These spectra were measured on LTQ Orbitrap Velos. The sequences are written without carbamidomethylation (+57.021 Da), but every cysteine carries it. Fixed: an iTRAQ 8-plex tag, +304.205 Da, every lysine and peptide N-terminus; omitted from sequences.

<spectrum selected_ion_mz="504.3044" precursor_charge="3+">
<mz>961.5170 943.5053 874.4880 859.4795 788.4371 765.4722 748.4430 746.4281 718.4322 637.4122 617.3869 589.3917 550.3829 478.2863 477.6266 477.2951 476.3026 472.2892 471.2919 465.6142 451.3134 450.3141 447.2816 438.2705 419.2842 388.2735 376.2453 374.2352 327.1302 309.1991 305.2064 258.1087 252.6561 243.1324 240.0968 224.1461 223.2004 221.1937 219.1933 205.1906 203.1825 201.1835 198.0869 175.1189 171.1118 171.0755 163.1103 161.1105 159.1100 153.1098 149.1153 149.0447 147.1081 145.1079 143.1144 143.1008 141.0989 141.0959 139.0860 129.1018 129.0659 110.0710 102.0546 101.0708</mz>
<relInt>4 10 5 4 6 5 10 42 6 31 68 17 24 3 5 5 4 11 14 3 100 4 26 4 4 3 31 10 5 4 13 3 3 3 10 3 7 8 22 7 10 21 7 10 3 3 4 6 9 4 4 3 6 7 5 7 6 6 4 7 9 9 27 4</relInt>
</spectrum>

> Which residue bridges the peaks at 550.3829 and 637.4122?
Spacing 87.0293 -> serine (S), residue mass 87.0320.

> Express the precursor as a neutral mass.
Multiplying (m/z − 1.00728) by 3 gives a neutral mass of 1509.891 Da.

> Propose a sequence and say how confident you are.
AAGLEQSVK
Probability: 99%
Lower-ranked matches: none close

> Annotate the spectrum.
451.31: y1
617.39: b4
746.43: b5
637.41: y3
376.25: b1
102.05: E immonium
447.28: b2
550.38: y2
589.39: a4
305.21: tag ion
748.44: y4-NH3
374.24: y4-H2O++
240.10: internal EQ-H2O
943.51: b7-H2O
129.07: internal AG
718.43: a5
765.47: y4
874.49: b6
143.11: internal GL-CO
101.07: Q immonium
419.28: a2
961.52: b7
476.30: a3
243.13: internal LE
171.11: internal GL
258.11: internal EQ

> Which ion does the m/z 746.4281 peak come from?
At m/z 746.4281 the ion is b5, which denotes the first 5 residues (AAGLE), charge 1+.

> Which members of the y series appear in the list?
y1, y2, y3 and y4.

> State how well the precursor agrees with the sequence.
Error -4.1 ppm vs. calculated m/z 504.3065.

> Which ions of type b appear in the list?
b1, b2, b4, b5, b6 and b7.